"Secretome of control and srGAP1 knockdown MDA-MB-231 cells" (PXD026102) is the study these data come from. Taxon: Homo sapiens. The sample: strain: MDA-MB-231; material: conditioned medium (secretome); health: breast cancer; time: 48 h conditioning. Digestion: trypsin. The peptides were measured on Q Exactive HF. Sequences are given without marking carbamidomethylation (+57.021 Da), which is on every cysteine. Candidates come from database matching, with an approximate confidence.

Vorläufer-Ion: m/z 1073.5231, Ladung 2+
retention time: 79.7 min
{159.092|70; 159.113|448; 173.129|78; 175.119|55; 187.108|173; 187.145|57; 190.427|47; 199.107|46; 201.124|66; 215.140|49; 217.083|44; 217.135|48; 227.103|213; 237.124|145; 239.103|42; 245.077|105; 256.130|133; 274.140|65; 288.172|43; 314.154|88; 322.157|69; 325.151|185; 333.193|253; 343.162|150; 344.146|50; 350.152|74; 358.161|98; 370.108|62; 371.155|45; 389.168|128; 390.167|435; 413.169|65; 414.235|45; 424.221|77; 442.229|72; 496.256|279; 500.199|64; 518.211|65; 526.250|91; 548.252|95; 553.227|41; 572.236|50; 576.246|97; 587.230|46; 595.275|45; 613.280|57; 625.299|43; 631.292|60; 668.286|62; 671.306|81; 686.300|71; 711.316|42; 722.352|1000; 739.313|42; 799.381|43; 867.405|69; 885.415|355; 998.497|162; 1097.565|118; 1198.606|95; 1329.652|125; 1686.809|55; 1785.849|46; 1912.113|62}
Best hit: SVSSVDELMTVLYPEYWK - confident, 99%
Monoisotopic mass: 2145.0340 Da; Mass error: -1.1 ppm; Explained intensity: 73%; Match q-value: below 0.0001; Protein's organism: Homo sapiens
Peak assignments:
immonium W	159.092
a2	159.113
TV-CO internal	173.129
b2	187.108
PE-CO internal	199.107
TV internal	201.124
DE-CO internal	217.083
PE internal	227.103
DE internal	245.077
b3-H2O	256.130
b3	274.140
YW-CO internal	322.157
y2	333.193
b4-H2O	343.162
VDE internal	344.146
YW internal	350.152
DEL internal	358.161
SSVD internal	389.168
YPE internal	390.167
b5-H2O	442.229
y3	496.256
YPEY internal	553.227
PEYW internal	576.246
y4	625.299
b7-H2O	686.300
y5	722.352
b8-H2O	799.381
y6-H2O	867.405
y6	885.415
y7	998.497
y8	1097.565
y9	1198.606
y10	1329.652
y13	1686.809